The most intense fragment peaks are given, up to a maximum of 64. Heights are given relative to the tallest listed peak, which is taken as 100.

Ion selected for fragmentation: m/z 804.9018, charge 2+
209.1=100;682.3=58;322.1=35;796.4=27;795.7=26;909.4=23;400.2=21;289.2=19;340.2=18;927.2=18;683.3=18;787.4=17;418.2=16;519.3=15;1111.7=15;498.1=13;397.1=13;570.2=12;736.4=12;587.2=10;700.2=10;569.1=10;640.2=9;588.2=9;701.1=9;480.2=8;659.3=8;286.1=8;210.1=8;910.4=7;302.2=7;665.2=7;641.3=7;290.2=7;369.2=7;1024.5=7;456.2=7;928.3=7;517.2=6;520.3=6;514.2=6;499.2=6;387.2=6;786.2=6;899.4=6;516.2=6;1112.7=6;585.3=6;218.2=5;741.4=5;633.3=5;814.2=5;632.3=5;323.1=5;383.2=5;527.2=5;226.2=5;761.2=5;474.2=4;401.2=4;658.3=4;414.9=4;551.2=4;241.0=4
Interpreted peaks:
| m/z | ion |
|---|---|
| 400.2 | y3 +PKR |
| 514.2 | y4 +N |
| 682.3 | y6 +PA |
| 1111.7 | y10 |
| 736.4 | y14 2+ |
| 209.1 | b2 +HA |
| 340.2 | b3 +M |
| 397.1 | b4 +G |
| 498.1 | b5 +T |
| 700.2 | b7 +SD |
| 814.2 | b8 +N |
| 927.2 | b9 +I |
| 286.1 | y2-NH3 |
| 383.2 | y3-NH3 |
| 665.2 | y6-NH3 |
| 322.1 | b3-H2O |
| 480.2 | b5-H2O |
| 369.2 | a4 |
| 899.4 | a9 |
| 909.4 | y8 or b9-H2O |
| 401.2 | y3 13C |
| 499.2 | b5 13C |
| 683.3 | y6 13C |
| 928.3 | b9 13C |
| 1112.7 | y10 13C |
First choice: HAMGTSDNIPANPKR
Assignment confidence: very strong
Monoisotopic mass: 1607.7838 Da
Precursor mass error: +3.2 ppm
Share of listed intensity explained: 56%
Protein match: Probable siderophore-binding lipoprotein YfiY (yfiY, O31567)
Protein positions: 42-56
Taxon: Bacillus subtilis
Measured neutral mass: 1607.789 Da
Residues whose order the peaks leave open: S6-D7, P10-A11, P13-R15

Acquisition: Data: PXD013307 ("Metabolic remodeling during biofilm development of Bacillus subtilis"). In terms of species, the sample is from Bacillus subtilis subsp. subtilis NCIB 3610 = ATCC 6051 = DSM 10. Experimental condition: strain: NCIB 3610; material: pellicle biofilm cells; time: 32 h. Digestion: trypsin. Fragmentation by HCD. Fragments were measured at unit resolution, so match them within 0.5 m/z.